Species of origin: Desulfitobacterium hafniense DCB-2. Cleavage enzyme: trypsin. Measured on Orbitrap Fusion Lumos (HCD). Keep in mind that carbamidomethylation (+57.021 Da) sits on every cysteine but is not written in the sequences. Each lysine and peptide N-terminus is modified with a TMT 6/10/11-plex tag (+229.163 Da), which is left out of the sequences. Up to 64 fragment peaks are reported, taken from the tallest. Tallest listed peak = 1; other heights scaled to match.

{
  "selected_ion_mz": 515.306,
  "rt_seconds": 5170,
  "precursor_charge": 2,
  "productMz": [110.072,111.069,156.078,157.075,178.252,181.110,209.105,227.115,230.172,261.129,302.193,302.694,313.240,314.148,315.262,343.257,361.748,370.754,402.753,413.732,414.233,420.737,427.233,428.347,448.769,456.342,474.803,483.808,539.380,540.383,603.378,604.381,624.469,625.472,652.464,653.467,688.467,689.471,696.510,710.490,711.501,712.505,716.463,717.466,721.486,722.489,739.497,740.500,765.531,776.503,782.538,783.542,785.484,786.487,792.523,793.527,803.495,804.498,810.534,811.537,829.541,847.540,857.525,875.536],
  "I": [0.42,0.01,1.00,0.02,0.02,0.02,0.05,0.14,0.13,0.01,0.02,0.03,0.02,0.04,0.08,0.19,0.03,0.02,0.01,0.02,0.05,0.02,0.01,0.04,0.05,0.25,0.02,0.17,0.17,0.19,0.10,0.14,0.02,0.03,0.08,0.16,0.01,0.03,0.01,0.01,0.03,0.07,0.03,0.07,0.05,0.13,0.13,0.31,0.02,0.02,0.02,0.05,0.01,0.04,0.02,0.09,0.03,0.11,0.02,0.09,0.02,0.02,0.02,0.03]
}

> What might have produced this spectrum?
LLM(ox)LSAH
Certainty: 0.99

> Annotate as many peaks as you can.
[(110.072, "imm H"), (156.078, "y1"), (209.105, "y2-18"), (227.115, "y2"), (230.172, "intact tag"), (261.129, "LM(ox) internal"), (314.148, "y3"), (315.262, "a1"), (343.257, "b1"), (427.233, "y4"), (428.347, "a2"), (456.342, "b2"), (539.380, "b3-64"), (603.378, "b3"), (652.464, "b4-64"), (688.467, "a4"), (716.463, "b4"), (739.497, "b5-64"), (785.484, "b5-18"), (803.495, "b5"), (810.534, "b6-64")]

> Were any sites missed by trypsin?
None.

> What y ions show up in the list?
y1, y2, y3 and y4.

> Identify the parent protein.
DNA-directed RNA polymerase subunit beta' (rpoC, Q250N9), residues 477 to 483.